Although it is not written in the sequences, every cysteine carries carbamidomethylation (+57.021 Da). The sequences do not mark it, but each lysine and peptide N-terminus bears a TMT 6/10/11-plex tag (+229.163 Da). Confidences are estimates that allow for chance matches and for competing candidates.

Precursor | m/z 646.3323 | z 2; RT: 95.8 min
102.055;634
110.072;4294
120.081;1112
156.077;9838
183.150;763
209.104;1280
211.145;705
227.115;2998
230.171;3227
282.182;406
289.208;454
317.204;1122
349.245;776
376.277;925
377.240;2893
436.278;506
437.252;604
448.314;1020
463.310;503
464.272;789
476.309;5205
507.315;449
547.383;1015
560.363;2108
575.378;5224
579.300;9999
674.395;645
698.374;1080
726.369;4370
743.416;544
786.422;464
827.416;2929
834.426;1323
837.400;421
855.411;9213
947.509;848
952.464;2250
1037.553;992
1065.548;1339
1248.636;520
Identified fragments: 156.077 is y1 | 227.115 is y2 | 437.252 is y4 | 317.204 is b1 | 464.272 is b2 | 579.300 is b3 | 726.369 is b4 | 855.411 is b5 | 952.464 is b6 | 1065.548 is b7 | 209.104 is y2-H2O | 837.400 is b5-H2O | 289.208 is a1 | 436.278 is a2 | 698.374 is a4 | 827.416 is a5 | 1037.553 is a7 | 183.150 is int(PL-CO) | 211.145 is int(PL) | 282.182 is int(PLA) | 102.055 is Imm-E | 110.072 is Imm-H | 120.081 is Imm-F | 230.171 is cleaved tag
Rank 1: SFDFEPLAH
Confidence: very strong, 99%
Modifications: only the fixed ones | Calculated mass: 1290.6447 Da | Error: +4.1 ppm | Backbone bonds with an ion: 8 of 8 | Protein match: Serine--tRNA ligase (serS, B8FXX3) | Measured neutral mass: 1290.650 Da | Specificity: one end was not made by the enzyme | Order not fixed by the main ion series: none

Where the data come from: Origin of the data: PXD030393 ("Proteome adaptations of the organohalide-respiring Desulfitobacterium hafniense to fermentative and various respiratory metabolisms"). Sample origin: Desulfitobacterium hafniense DCB-2. Proteins were digested with trypsin. These are HCD spectra acquired on Orbitrap Fusion Lumos.